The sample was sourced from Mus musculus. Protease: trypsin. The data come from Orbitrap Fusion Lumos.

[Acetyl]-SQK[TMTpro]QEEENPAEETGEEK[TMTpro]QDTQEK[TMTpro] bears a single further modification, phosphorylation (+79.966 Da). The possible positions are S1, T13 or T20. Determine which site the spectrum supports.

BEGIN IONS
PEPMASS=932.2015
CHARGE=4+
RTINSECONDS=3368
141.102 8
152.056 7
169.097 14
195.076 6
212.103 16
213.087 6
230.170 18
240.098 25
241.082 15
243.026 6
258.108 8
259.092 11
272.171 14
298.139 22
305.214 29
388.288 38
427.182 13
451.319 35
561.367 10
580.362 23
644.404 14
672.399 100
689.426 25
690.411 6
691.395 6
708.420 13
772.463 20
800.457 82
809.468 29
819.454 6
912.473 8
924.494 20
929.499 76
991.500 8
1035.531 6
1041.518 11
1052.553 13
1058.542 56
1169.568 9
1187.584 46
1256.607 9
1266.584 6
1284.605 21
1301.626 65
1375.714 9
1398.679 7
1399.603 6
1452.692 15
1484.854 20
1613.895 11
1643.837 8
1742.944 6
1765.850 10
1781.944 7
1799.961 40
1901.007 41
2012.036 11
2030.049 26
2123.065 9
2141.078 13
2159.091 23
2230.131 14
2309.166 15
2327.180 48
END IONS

The modified residue is S1: [Acetyl]-S[Phospho]QK[TMTpro]QEEENPAEETGEEK[TMTpro]QDTQEK[TMTpro]. Placement on S1 fits y11+ at 1901.007, y12+ at 2030.049 and y15+ at 2327.180; placement on T13 does not. The fragment evidence, y10+ at 1799.961, y11+ at 1901.007 and y15+ at 2327.180, agrees with S1 but not with T20.

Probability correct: 0.99
Fragment assignments: 141.102 (internal PA-CO); 169.097 (internal PA); 212.103 (internal NP); 240.098 (b2-H3PO4+); 241.082 (internal EE-H2O); 258.108 (internal QE); 259.092 (internal EE); 298.139 (internal PAE); 305.214 (whole tag); 427.182 (internal PAEE); 451.319 (y1+); 561.367 (internal QK[TMTpro]); 580.362 (y2+); 672.399 (b3-H3PO4+); 689.426 (internal QK[TMTpro]Q); 690.411 (y3-H2O+); 691.395 (y3-NH3+); 708.420 (y3+); 800.457 (b4-H3PO4+); 809.468 (y4+); 819.454 (internal K[TMTpro]QEE); 924.494 (y5+); 929.499 (b5-H3PO4+); 1035.531 (y6-NH3+); 1052.553 (y6+); 1058.542 (b6-H3PO4+); 1187.584 (b7-H3PO4+); 1301.626 (b8-H3PO4+); 1398.679 (b9-H3PO4+); 1399.603 (b8+); 1484.854 (y7+); 1613.895 (y8+); 1742.944 (y9+); 1781.944 (y10-H2O+); 1799.961 (y10+); 1901.007 (y11+); 2012.036 (y12-H2O+); 2030.049 (y12+); 2141.078 (y13-H2O+); 2159.091 (y13+); 2230.131 (y14+); 2309.166 (y15-H2O+); 2327.180 (y15+)